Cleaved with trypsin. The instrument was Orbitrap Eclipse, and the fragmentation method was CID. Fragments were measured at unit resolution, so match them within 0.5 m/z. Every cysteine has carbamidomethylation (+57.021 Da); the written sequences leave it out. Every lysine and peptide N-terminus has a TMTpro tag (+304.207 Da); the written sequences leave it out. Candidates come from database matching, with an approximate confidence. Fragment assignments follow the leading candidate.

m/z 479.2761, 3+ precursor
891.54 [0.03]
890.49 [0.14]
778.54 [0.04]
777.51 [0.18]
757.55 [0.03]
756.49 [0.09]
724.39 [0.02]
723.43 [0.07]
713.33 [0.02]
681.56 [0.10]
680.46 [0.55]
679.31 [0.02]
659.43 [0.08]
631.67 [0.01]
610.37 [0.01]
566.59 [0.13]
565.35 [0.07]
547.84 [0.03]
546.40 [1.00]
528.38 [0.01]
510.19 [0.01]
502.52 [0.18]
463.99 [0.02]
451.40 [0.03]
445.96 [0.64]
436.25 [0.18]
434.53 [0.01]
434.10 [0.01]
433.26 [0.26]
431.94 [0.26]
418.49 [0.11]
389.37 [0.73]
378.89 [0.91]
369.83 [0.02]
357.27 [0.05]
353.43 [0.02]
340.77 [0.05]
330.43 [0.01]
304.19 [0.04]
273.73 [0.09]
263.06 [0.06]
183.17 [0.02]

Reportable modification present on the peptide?
No, none.

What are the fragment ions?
{"304.19": "y2 +ER", "433.26": "y3 +E", "546.40": "y4 +I", "273.73": "y4^2", "659.43": "y5 +I", "756.49": "y6 +P", "378.89": "y6^2", "436.25": "y7^2 +D", "418.49": "b1 +L", "565.35": "b2 +F", "680.46": "b3 +D", "340.77": "b3^2", "777.51": "b4 +P", "389.37": "b4^2", "890.49": "b5 +I", "445.96": "b5^2", "502.52": "b6^2 +I", "434.10": "y3 13C", "681.56": "b3 13C", "757.55": "y6 13C", "778.54": "b4 13C", "891.54": "b5 13C"}

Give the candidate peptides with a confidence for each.
LFDPIIEER
Estimated confidence: 0.99

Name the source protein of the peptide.
Creatine kinase B-type (Ckb, Q04447), residues 88 to 96.

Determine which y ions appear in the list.
y2, y3, y4, y5, y6 and y7.

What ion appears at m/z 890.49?
It is b5 at m/z 890.49: the first 5 residues (LFDPI), charge 1+.